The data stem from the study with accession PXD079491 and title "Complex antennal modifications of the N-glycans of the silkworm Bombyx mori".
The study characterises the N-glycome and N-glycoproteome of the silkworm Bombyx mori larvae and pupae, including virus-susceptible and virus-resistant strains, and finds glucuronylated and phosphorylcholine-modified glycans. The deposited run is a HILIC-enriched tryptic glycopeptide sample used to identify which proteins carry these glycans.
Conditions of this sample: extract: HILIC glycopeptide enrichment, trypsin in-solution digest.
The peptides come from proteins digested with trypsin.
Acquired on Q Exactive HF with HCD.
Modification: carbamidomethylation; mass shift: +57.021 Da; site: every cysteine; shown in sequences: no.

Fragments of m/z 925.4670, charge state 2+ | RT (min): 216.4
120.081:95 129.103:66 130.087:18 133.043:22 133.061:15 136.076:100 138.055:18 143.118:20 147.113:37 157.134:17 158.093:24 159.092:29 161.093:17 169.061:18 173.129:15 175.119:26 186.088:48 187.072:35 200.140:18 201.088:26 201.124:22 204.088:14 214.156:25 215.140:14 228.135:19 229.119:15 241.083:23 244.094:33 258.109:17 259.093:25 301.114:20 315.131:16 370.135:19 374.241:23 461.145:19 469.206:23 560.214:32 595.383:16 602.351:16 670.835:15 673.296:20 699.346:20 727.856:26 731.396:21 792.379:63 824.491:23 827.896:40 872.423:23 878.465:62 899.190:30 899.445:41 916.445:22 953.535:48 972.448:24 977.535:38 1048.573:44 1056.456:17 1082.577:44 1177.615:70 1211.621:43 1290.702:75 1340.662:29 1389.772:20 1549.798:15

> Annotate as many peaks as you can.
147.113 y1 +K; 374.241 y3 +NI; 602.351 y5 +DI; 731.396 y6 +E; 878.465 y7 +F; 977.535 y8 +V; 1048.573 y9 +A; 1177.615 y10 +E; 1290.702 y11 +I; 1389.772 y12 +V; 1549.798 y13 +C; 186.088 b2 +NA; 301.114 b3 +D; 461.145 b4 +C; 560.214 b5 +V; 673.296 b6 +I; 972.448 b9 +EAV; 129.103 y1-H2O; 130.087 y1-NH3; 169.061 b2-NH3; 158.093 a2; 916.445 prec-H2O^2; 120.081 Imm-F; 133.043 Imm-C(cam)

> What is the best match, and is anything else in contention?
1. NADCVIEAVFEDINIK	secure

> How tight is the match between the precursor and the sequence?
m/z calculated: 925.4537. Resulting error: +14.4 ppm.

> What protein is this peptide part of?
Trifunctional enzyme subunit alpha, mitochondrial (692820, Q2F686), residues 438 to 453.

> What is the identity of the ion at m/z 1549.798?
The ion at m/z 1549.798 is y13, corresponding to the last 13 residues (CVIEAVFEDINIK), charge 1+.